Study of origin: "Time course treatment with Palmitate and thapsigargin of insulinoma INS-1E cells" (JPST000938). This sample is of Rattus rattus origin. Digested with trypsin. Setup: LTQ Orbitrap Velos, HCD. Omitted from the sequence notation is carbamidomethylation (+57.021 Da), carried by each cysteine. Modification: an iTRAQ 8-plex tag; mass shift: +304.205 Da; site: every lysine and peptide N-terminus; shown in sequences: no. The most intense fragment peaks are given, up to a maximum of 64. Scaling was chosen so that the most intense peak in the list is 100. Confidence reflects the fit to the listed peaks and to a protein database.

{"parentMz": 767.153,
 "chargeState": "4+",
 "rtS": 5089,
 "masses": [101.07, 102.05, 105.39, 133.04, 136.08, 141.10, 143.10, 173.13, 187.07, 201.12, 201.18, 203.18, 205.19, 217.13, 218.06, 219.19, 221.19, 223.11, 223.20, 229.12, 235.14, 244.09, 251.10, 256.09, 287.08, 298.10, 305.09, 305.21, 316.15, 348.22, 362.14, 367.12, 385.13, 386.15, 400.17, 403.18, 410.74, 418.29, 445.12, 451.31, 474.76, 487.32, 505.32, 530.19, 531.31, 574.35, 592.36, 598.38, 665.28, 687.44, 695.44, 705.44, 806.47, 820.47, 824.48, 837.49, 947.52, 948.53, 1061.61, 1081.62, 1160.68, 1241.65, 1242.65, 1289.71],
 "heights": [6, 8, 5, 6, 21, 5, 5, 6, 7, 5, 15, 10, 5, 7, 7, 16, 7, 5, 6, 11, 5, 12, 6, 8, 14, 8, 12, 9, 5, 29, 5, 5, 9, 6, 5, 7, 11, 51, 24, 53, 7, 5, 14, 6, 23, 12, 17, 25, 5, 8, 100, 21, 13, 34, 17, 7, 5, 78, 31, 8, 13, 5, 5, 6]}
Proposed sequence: ISSLDQLVEGESYVCGSIEPFK
Confidence in the match: firm
Modifications: only the fixed ones
Intensity explained: 76%
Backbone bonds with an ion: 15 of 21
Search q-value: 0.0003
Fragment annotation:
- immonium Q, 101.07
- immonium E, 102.05
- immonium C(cam), 133.04
- immonium Y, 136.08
- int SL-CO, 173.13
- int EG, 187.07
- int SL, 201.12
- int CG, 218.06
- int SY-CO, 223.11
- int LD, 229.12
- int DQ, 244.09
- int SY, 251.10
- int CGS-H2O, 287.08
- int CGS, 305.09
- cleaved tag, 305.21
- int SLD, 316.15
- y3++, 348.22
- int SSLD, 403.18
- b1+, 418.29
- y1+, 451.31
- b2-H2O+, 487.32
- b2+, 505.32
- b3-H2O+, 574.35
- b3+, 592.36
- y2+, 598.38
- b4-H2O+, 687.44
- y3+, 695.44
- b4+, 705.44
- y4-H2O+, 806.47
- b5+, 820.47
- y4+, 824.48
- b6+, 948.53
- b7+, 1061.61
- y7+, 1081.62
- b8+, 1160.68
- y8+, 1241.65
- y8+ iso1, 1242.65
- b9+, 1289.71